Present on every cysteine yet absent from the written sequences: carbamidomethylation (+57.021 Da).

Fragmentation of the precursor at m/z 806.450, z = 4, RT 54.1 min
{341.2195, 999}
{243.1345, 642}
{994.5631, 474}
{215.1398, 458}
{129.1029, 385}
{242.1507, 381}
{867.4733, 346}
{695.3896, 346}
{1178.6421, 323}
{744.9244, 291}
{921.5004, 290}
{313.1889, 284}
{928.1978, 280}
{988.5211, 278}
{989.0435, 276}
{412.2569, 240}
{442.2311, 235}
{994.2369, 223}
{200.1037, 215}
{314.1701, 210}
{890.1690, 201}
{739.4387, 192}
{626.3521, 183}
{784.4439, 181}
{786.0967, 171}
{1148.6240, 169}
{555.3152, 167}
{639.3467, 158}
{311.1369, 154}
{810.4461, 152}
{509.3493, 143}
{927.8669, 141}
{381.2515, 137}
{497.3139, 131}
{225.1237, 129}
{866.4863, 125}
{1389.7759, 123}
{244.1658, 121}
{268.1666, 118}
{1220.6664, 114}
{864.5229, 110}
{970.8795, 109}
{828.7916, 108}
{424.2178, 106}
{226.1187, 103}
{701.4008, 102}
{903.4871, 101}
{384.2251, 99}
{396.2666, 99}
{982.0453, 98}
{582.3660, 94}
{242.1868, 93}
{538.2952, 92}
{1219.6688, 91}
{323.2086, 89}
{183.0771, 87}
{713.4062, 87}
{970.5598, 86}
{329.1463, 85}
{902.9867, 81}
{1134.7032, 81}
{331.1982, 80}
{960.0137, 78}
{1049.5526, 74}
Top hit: IQAQ[+0.9840]LALKPGLIGNANMVGLANLHAMGIAPPK, probability 80%; IQ[+0.9840]AQLALKPGLIGNANMVGLANLHAMGIAPPK, probability 5%
Protein: U4/U6 small nuclear ribonucleoprotein Prp3 (PRPF3, O43395)
Protein positions: 213-244
Species: Homo sapiens
Peak identities (best match):
{341.2195, 999} <y(3)>
{243.1345, 642} <Q[+0.9840]L internal>
{994.5631, 474} <y(30)+++>
{215.1398, 458} <Q[+0.9840]L-CO internal>
{129.1029, 385} <y(1)-H2O>
{242.1507, 381} <b(2)>
{867.4733, 346} <y(17)++>
{695.3896, 346} <y(14)++>
{1178.6421, 323} <y(24)++>
{744.9244, 291} <y(15)++>
{921.5004, 290} <y(9)>
{313.1889, 284} <b(3)>
{928.1978, 280} <y(28)+++ 13C>
{988.5211, 278} <y(20)++>
{989.0435, 276} <n/a>
{412.2569, 240} <y(4)>
{442.2311, 235} <b(4)>
{994.2369, 223} <n/a>
{200.1037, 215} <QA internal>
{314.1701, 210} <AQ[+0.9840]L internal>
{890.1690, 201} <y(27)+++>
{739.4387, 192} <b(7)>
{626.3521, 183} <b(6)>
{784.4439, 181} <y(8)>
{786.0967, 171} <y(24)+++>
{1148.6240, 169} <y(11)>
{555.3152, 167} <b(5)>
{639.3467, 158} <n/a>
{311.1369, 154} <n/a>
{810.4461, 152} <y(16)++>
{509.3493, 143} <n/a>
{927.8669, 141} <y(28)+++>
{381.2515, 137} <PGLI internal>
{497.3139, 131} <n/a>
{225.1237, 129} <b(2)-NH3>
{866.4863, 125} <y(26)+++>
{1389.7759, 123} <y(14)>
{244.1658, 121} <y(2)>
{268.1666, 118} <PGL internal>
{1220.6664, 114} <y(12) 13C>
{864.5229, 110} <n/a>
{970.8795, 109} <y(29)+++>
{828.7916, 108} <y(25)+++>
{424.2178, 106} <b(4)-H2O>
{226.1187, 103} <n/a>
{701.4008, 102} <n/a>
{903.4871, 101} <y(18)++ 13C>
{384.2251, 99} <n/a>
{396.2666, 99} <n/a>
{982.0453, 98} <n/a>
{582.3660, 94} <y(6)>
{242.1868, 93} <LK internal>
{538.2952, 92} <b(5)-NH3>
{1219.6688, 91} <y(12)>
{323.2086, 89} <y(3)-H2O>
{183.0771, 87} <n/a>
{713.4062, 87} <y(7)>
{970.5598, 86} <n/a>
{329.1463, 85} <QAQ[+0.9840] internal>
{902.9867, 81} <y(18)++>
{1134.7032, 81} <b(11)>
{331.1982, 80} <n/a>
{960.0137, 78} <y(19)++>
{1049.5526, 74} <n/a>

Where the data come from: Sampled organism(s): Homo sapiens. Proteins were cut into peptides with trypsin. Fragmentation | HCD.